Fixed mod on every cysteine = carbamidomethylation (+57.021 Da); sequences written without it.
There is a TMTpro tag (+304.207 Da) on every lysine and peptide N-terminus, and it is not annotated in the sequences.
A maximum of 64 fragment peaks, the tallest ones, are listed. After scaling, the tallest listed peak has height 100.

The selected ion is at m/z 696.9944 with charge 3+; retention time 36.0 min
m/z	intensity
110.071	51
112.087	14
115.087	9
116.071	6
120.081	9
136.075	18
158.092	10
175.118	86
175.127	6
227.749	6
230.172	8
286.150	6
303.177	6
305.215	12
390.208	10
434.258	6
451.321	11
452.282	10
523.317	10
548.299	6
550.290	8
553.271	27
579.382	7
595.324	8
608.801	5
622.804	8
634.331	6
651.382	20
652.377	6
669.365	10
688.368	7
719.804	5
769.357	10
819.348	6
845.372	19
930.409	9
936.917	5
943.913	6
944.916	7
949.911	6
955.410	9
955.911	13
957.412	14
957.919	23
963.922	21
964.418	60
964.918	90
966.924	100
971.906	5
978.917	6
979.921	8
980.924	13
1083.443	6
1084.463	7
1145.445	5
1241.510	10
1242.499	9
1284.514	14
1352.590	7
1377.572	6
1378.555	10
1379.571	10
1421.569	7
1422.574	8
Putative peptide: FAQHGTFEYEYSQR plus a sodium ion in place of a proton (+21.982 Da), site not determined
Estimated confidence: high
Neutral mass: 2087.961 Da
Peak assignments: H immonium = 110.071 | R-NH3 immonium = 112.087 | F immonium = 120.081 | Y immonium = 136.075 | y1-NH3+ = 158.092 | y1+ = 175.118 | y2-NH3+ = 286.150 | y2+ = 303.177 | whole tag = 305.215 | y3+ = 390.208 | b1+ = 452.282 | b2+ = 523.317 | y4+ = 553.271 | b8++ = 622.804 | b3+ = 651.382 | y11++ = 719.804 | y13++ = 819.348 | y6+ = 845.372 | b13++ = 957.919 | y10-NH3+ = 1284.514 | y11-NH3+ = 1421.569 | y11-NH3+ isotope = 1422.574

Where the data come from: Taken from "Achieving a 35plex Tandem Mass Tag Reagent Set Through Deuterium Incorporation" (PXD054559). The sample was sourced from Homo sapiens. The sample: material: cells. Digestion: trypsin. Fragmentation by HCD.